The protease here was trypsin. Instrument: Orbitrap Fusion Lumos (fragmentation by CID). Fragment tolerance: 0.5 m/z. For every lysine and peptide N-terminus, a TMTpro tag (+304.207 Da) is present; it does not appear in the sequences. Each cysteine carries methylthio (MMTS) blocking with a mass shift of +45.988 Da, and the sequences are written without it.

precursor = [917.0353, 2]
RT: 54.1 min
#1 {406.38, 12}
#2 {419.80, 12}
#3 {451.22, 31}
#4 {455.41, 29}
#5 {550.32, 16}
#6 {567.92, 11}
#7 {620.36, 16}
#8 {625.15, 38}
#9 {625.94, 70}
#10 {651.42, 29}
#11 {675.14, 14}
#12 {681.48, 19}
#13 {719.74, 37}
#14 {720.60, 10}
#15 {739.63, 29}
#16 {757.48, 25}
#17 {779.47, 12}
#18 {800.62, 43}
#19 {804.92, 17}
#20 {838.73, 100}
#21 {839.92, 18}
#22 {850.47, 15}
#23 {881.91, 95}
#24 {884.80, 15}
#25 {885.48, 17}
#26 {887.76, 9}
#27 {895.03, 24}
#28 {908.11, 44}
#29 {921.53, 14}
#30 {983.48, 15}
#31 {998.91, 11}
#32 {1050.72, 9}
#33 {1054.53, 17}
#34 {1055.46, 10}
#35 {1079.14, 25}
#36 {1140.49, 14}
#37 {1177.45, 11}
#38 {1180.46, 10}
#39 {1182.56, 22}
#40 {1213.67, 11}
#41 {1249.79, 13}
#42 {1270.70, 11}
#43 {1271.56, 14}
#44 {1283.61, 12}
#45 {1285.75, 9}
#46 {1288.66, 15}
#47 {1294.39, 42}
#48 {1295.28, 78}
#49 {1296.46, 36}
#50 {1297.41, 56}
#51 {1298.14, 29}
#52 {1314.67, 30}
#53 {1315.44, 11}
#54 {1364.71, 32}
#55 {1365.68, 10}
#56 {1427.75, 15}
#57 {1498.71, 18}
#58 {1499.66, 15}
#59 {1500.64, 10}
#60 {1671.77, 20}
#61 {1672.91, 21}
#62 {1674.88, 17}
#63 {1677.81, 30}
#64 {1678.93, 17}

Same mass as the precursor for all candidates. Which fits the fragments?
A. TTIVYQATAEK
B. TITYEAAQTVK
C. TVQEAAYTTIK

B, that is, TITYEAAQTVK. b and y ions that find a matching peak: 8 for A, 16 for B and 3 for C.

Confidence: 0.99
Assignments:
406.38 b1
451.22 y1
550.32 y2
620.36 b3
651.42 y3
779.47 y4
850.47 y5
908.11 p-H2O²⁺
921.53 y6
983.48 b6
1050.72 y7
1054.53 b7
1055.46 b7+i
1182.56 b8
1213.67 y8
1283.61 b9
1314.67 y9
1364.71 b10-H2O
1427.75 y10